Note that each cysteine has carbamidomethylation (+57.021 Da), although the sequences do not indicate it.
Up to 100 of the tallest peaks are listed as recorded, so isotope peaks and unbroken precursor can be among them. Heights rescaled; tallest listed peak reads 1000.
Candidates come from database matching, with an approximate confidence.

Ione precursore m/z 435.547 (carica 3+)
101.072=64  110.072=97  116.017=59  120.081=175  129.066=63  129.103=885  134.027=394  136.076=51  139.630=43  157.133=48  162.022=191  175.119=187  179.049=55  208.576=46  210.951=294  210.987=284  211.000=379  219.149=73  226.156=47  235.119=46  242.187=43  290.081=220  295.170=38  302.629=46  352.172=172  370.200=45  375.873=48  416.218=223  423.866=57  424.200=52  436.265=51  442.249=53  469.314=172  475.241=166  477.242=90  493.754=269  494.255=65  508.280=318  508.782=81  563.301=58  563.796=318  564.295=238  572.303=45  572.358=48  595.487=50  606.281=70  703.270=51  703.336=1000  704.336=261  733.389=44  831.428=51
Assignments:
m/z 175.119: y1 +R
m/z 475.241: y3 +YH
m/z 606.281: y4 +M
m/z 703.336: y5 +P
m/z 352.172: y5++
m/z 831.428: y6 +K
m/z 416.218: y6++
m/z 508.280: y8++ +AL
m/z 290.081: b2 +CQ[Deamidated]
m/z 110.072: Imm-H
m/z 136.076: Imm-Y
m/z 508.782: y8++ 13C
m/z 704.336: y5 13C
Peptide candidates:
* CQ[Deamidated]ALKPMYHR | 99%
Elemental formula: C56H89N17O15S2 | Theoretical neutral mass: 1303.6165 Da | Matched intensity: 37% | Source protein: Forkhead box protein F2 (FOXF2, Q12947) | Location: 200-209 | Residues the ladder does not order: C1-Q2, A3-L4, Y8-H9

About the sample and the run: Biological source: Homo sapiens. Sample details: strain: U2OS; material: cells; method: Q Exactive HF; fraction: F6. Proteolysis: trypsin. For these spectra the fragmentation method was HCD.